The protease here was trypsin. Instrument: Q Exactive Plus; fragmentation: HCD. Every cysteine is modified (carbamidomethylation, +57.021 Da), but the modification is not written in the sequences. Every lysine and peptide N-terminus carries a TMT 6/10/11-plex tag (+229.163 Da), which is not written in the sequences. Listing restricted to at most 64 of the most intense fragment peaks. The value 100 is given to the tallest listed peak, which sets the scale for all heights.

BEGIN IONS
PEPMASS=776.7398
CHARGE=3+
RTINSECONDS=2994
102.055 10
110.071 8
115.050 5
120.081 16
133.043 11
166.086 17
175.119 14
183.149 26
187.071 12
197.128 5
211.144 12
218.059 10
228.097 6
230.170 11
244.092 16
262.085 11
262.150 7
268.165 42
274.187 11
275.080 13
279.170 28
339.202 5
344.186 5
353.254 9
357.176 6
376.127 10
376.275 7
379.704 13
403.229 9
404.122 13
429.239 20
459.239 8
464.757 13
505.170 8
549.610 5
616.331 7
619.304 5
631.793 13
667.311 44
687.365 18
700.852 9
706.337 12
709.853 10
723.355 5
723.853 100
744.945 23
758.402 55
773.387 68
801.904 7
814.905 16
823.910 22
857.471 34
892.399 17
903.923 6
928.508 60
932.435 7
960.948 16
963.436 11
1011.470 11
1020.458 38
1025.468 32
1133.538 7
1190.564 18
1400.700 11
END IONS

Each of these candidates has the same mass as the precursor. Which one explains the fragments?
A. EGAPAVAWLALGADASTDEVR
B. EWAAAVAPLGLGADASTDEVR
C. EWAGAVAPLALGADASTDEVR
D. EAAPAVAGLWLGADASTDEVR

Which one? B, EWAAAVAPLGLGADASTDEVR.

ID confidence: 99%
Matched peaks:
m/z 102.055: imm E
m/z 175.119: y1
m/z 230.170: tag ion
m/z 244.092: GAD internal
m/z 268.165: VAP internal
m/z 274.187: y2
m/z 339.202: AVAP internal
m/z 357.176: LGAD internal
m/z 403.229: y3
m/z 616.331: b3
m/z 619.304: y5
m/z 687.365: b4
m/z 700.852: y14++
m/z 706.337: y6
m/z 758.402: b5
m/z 857.471: b6
m/z 892.399: y8
m/z 928.508: b7
m/z 963.436: y9
m/z 1020.458: y10
m/z 1133.538: y11
m/z 1190.564: y12
m/z 1400.700: y14